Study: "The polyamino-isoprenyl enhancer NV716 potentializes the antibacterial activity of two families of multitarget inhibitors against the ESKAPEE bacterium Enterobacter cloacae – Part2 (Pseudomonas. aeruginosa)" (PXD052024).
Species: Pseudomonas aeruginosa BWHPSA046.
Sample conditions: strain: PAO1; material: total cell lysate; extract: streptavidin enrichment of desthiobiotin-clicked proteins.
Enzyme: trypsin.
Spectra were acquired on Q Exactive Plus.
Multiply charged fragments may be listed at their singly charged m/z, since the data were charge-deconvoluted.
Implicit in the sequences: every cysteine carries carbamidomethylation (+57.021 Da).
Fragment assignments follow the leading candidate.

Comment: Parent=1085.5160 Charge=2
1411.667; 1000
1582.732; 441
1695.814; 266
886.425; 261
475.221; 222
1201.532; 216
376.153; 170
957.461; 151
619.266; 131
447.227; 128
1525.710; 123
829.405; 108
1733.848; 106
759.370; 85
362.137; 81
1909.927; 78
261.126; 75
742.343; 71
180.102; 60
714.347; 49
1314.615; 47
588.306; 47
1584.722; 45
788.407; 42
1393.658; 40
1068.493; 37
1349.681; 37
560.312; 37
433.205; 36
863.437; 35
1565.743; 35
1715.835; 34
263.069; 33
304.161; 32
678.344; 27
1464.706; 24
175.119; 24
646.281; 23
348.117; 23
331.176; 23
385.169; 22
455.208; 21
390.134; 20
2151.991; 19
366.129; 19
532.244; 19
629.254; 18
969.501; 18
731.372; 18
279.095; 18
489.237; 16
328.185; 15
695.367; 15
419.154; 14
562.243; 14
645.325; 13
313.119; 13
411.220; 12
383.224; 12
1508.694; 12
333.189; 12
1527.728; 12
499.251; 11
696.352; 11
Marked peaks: 1411.667 [y13] | 1582.732 [y15] | 1695.814 [y16] | 886.425 [y8] | 475.221 [b4] | 1201.532 [y11] | 376.153 [b3] | 957.461 [y9] | 619.266 [y5] | 447.227 [a4] | 1525.710 [y14] | 829.405 [y7] | 759.370 [b7] | 362.137 [int. M[Oxidation]DV] | 1909.927 [y18] | 261.126 [b2] | 742.343 [b7-17] | 714.347 [y6-18] | 1314.615 [y12] | 588.306 [b5] | 1393.658 [y13-18] | 1068.493 [y10-18] | 560.312 [a5] | 433.205 [y3] | 263.069 [int. M[Oxidation]D] | 304.161 [y2] | 175.119 [y1] | 969.501 [b9] | 731.372 [a7] | 328.185 [int. DVL] | 695.367 [b7-64] | 562.243 [y4] | 645.325 [b6] | 411.220 [b4-64] | 1508.694 [y14-17]
Rank 1: IM[Oxidation]DVLGNPIDEAGPIGEEER
Confidence: 0.99
Modifications: oxidation on M2
Elemental formula: C91H148N24O35S
Precursor error: -3.9 ppm
Share of listed intensity explained: 84%
Precursor neutral mass: 2169.017 Da